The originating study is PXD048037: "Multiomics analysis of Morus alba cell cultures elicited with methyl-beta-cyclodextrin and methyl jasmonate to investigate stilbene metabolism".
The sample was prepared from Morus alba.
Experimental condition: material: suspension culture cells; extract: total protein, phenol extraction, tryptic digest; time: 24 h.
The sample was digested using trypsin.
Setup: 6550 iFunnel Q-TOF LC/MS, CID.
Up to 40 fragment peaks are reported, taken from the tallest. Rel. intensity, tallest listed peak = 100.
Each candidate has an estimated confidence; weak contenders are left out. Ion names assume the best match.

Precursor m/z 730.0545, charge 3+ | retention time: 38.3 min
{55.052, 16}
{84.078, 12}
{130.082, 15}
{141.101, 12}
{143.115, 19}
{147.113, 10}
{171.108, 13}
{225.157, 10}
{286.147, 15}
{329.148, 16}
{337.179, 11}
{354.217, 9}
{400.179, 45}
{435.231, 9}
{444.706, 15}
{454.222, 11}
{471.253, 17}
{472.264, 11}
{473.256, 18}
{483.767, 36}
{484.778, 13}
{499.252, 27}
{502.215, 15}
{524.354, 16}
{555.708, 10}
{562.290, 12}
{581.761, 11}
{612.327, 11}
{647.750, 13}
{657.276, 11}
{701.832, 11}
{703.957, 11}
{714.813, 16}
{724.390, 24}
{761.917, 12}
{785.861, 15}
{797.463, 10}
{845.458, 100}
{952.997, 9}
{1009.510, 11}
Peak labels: 147.113 [y1] | 483.767 [y9(2+)] | 845.458 [y17(2+)] | 400.179 [b4] | 499.252 [b5] | 471.253 [a5] | 724.390 [precursor-NH3(3+)]
Ranked matches:
1. AVNDVPASKPTAAPPQPVDVSK (tentative)
Precursor neutral mass: 2187.142 Da